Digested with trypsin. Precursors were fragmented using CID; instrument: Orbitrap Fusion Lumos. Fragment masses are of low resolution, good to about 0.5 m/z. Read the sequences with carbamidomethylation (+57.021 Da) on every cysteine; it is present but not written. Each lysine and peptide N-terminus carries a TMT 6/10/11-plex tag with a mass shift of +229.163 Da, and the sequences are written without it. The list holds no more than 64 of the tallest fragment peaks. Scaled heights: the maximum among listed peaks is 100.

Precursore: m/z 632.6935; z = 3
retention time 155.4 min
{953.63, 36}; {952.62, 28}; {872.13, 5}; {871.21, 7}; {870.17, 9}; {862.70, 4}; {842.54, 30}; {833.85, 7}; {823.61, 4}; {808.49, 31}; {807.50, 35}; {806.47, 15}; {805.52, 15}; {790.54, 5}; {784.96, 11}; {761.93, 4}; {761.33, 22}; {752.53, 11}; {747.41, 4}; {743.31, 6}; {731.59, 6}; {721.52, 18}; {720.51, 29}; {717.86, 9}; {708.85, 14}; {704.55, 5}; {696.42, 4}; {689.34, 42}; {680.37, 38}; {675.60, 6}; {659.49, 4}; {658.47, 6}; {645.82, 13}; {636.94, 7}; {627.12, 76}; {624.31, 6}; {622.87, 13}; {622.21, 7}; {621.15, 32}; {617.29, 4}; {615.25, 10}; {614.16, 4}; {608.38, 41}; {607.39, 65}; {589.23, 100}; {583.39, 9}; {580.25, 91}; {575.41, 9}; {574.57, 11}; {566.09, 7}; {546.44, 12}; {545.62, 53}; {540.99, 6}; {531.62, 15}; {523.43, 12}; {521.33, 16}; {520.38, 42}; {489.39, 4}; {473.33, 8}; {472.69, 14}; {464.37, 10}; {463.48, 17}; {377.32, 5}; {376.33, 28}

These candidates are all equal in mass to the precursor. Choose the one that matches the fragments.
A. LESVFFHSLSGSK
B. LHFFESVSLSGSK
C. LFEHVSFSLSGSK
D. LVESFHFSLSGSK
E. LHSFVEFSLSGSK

A, that is, LESVFFHSLSGSK.

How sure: confident, 99%
Interpreted peaks:
- 589.23: b8²⁺
- 627.12: precursor-H2O³⁺
- 607.39: y4
- 545.62: b7²⁺
- 689.34: b10²⁺
- 520.38: y3
- 807.50: y6
- 720.51: y5
- 376.33: y1
- 952.62: b6
- 463.48: y2
- 521.33: y3+i
- 805.52: b5
- 472.69: y7²⁺
- 658.47: b4
- 790.54: y6-NH3
- 377.32: y1+i